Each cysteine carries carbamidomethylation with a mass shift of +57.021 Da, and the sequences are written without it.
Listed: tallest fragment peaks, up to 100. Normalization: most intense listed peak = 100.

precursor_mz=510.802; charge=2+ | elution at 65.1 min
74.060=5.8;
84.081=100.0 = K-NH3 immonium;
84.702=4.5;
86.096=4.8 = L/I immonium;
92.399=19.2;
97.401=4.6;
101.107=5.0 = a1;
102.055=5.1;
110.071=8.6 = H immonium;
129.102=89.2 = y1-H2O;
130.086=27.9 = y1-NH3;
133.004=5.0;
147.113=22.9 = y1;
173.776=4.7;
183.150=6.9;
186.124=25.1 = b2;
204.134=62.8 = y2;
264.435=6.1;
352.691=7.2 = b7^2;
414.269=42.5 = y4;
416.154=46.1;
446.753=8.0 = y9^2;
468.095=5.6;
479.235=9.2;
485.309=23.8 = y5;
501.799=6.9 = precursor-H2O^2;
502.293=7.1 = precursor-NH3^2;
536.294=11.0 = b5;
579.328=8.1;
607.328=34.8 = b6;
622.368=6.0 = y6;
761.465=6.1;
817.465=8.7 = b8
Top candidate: KGNVHAPIGK
ID confidence: almost certain, 99%
Other contenders: n/a
Theoretical neutral mass: 1019.5876 Da
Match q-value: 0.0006
Protein: Large ribosomal subunit protein uL1 (rplA, P56029)
Residues: 169-178
Protein's organism: Helicobacter pylori
Neutral mass: 1019.589 Da

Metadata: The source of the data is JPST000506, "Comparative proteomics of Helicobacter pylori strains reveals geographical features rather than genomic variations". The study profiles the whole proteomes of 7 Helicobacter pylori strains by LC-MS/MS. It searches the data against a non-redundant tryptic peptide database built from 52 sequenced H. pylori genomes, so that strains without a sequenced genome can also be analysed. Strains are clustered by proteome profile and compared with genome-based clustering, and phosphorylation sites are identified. Recorded for this sample: organism: Helicobacter pylori. Cleaved with trypsin.